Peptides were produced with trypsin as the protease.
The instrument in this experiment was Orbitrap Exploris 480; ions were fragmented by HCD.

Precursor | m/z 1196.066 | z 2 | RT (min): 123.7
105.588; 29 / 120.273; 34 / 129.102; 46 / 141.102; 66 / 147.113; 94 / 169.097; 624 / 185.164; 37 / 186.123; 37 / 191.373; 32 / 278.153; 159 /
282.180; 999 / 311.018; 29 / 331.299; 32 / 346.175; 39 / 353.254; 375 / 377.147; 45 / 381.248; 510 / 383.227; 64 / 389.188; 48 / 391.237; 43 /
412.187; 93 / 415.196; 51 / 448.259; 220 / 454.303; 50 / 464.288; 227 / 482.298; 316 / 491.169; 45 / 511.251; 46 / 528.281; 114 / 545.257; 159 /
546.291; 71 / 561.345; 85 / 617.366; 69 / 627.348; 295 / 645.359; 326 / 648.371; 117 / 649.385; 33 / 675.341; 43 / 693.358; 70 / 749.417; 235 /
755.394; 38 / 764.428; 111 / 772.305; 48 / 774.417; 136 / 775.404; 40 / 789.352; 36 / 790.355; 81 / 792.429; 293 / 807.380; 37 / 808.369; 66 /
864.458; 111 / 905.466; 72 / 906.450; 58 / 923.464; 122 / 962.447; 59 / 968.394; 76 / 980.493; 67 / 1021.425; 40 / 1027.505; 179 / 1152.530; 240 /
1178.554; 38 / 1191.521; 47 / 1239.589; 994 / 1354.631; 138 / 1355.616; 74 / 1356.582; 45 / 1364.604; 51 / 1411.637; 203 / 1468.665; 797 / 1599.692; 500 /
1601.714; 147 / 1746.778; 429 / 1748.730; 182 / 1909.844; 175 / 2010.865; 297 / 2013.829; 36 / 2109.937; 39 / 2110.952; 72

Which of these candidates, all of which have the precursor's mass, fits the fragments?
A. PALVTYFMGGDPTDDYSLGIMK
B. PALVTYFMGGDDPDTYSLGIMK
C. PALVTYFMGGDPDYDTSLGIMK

Answer: C
The counts of b and y ions that match are 24 for A, 26 for B and 28 for C.

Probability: 99%
Annotation:
mz,ion
129.102,y1-H2O
141.102,a2
147.113,y1
169.097,b2
278.153,y2
282.180,b3
353.254,a4
381.248,b4
391.237,y3
412.187,int. TYF
448.259,y4
454.303,a5
464.288,b5-H2O
482.298,b5
511.251,int. VTYF
561.345,y5
617.366,a6
627.348,b6-H2O
645.359,b6
648.371,y6
749.417,y7
764.428,a7
774.417,b7-H2O
792.429,b7
864.458,y8
905.466,b8-H2O
923.464,b8
980.493,b9
1027.505,y9
1152.530,b11
1239.589,y11
1354.631,y12
1364.604,b13
1411.637,y13
1468.665,y14
1599.692,y15
1746.778,y16
1909.844,y17
2010.865,y18
2109.937,y19
2110.952,y19 isotope